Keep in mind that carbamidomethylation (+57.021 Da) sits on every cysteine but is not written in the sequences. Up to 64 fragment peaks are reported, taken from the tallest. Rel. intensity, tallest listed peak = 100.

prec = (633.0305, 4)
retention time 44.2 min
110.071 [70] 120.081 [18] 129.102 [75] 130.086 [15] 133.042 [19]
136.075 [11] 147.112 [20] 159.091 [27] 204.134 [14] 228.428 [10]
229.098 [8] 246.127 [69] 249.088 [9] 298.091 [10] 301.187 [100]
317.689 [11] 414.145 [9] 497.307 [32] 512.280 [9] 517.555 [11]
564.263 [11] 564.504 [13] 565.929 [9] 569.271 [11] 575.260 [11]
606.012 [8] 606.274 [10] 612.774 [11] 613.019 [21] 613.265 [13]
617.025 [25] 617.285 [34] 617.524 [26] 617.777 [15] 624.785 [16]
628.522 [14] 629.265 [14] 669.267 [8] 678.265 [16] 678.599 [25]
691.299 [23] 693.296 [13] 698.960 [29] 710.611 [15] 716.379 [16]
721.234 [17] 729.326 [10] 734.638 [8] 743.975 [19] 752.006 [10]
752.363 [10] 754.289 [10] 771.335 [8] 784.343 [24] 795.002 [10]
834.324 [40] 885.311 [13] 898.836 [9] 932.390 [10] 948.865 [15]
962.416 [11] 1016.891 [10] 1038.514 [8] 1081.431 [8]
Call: M(ox)EHCFLKWDEDECVHPVPGK
Confidence in the match: high, 99%
Calculated monoisotopic mass: 2528.0923 Da
Precursor error: +0.2 ppm
Matched intensity: 59%
Bonds covered: 14 of 19
Residues the ladder does not order: M1-H3, C4-F5, D9-E10, E12-C13
Peak annotations: imm. H (110.07), imm. F (120.08), y1-H2O (129.10), y1-NH3 (130.09), imm. C(cam) (133.04), y1 (147.11), imm. W (159.09), y2 (204.13), a2 (249.09), y3 (301.19), y6^2 (317.69), b3 (414.15), y5 (497.31), y14^3 (565.93), y10^2 (569.27), parent-CH4SO^4 (617.03), y11-H2O^2 (624.79), parent-H2O^4 (628.52), b15^3 (678.27), b15^3 13C (678.60), y12^2 (691.30), b16^3 (710.61), b5 (721.23), b11^2 (754.29), y13^2 (784.34), b19^3 (795.00), b6 (834.32), b13^2 (898.84), b7 (962.42), b15^2 (1016.89)

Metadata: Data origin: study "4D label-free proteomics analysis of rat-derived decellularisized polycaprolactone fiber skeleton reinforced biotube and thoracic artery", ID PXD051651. Material from Rattus norvegicus was analysed. The study profiles the proteins in two decellularized rat-derived scaffolds to judge their capacity to induce vascular regeneration as vascular grafts. It compares a decellularized polycaprolactone fiber skeleton reinforced biotube with decellularized thoracic artery using label-free proteomics. Decellularized scaffolds trypsin-digested; peptides separated on EASY-nLC 1000 nano-UHPLC, NSI ionization, analysed label-free (4D) on Orbitrap Exploris 480. Sample conditions: material: decellularized polycaprolactone fiber reinforced biotube. Enzymatic digestion was performed using trypsin. Spectra were acquired by HCD fragmentation.